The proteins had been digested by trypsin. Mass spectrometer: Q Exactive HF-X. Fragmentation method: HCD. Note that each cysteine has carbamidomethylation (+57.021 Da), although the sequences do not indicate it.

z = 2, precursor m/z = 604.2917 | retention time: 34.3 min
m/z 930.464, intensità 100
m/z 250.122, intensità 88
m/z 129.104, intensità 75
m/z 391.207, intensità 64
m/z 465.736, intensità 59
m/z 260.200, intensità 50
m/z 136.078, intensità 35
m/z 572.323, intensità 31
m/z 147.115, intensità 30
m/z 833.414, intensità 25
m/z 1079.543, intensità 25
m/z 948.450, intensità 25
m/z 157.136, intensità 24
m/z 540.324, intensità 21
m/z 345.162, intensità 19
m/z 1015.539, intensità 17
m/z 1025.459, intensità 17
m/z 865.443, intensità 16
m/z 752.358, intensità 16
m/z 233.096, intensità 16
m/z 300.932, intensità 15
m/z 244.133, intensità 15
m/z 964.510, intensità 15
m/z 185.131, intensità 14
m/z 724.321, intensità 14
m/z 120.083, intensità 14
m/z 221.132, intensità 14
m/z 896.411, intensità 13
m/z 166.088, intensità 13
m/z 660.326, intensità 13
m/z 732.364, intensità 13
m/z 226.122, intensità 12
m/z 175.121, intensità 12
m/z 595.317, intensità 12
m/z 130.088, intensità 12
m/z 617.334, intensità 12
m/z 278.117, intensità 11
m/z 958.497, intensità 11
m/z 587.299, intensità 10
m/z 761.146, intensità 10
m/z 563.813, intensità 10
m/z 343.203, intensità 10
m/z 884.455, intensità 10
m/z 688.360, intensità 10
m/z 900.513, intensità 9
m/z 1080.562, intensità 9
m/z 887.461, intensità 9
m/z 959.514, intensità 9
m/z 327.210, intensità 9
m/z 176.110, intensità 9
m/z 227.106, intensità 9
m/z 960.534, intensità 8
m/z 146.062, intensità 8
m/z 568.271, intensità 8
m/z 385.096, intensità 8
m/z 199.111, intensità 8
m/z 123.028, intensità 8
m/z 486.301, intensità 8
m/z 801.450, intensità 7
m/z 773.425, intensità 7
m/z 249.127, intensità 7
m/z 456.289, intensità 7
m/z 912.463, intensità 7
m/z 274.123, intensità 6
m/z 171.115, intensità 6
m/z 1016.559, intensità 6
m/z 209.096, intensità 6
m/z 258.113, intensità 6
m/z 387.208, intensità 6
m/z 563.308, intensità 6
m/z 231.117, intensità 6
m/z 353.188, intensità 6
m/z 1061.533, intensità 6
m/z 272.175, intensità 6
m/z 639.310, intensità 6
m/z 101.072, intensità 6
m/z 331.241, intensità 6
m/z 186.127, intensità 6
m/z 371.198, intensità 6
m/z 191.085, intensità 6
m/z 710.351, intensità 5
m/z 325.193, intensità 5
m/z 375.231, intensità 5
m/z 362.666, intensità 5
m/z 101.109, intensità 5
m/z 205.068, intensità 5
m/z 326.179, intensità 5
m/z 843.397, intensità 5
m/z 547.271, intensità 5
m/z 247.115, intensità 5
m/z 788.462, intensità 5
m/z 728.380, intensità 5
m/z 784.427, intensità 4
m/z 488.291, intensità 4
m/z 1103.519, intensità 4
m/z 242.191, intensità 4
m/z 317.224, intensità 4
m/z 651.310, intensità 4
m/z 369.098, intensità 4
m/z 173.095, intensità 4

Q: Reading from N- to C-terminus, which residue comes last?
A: R = arginine.

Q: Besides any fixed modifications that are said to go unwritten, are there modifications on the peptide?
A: Nope.

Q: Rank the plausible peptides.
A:
* NYPTDEEAIR: high

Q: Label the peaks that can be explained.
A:
  930.464 y8
  250.122 a2
  465.736 y8 2+
  136.078 immonium Y
  833.414 y7
  732.364 y6
  175.121 y1
  617.334 y5
  278.117 b2
  912.463 y8-H2O
  547.271 y9 2+
  488.291 y4

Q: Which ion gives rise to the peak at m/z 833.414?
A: The peak at m/z 833.414 belongs to y7, i.e. the last 7 residues (TDEEAIR), charge 1+.

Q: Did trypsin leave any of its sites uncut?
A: It has none.

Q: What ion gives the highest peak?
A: For m/z 930.464, the assignment is y8: the last 8 residues (PTDEEAIR), charge 1+.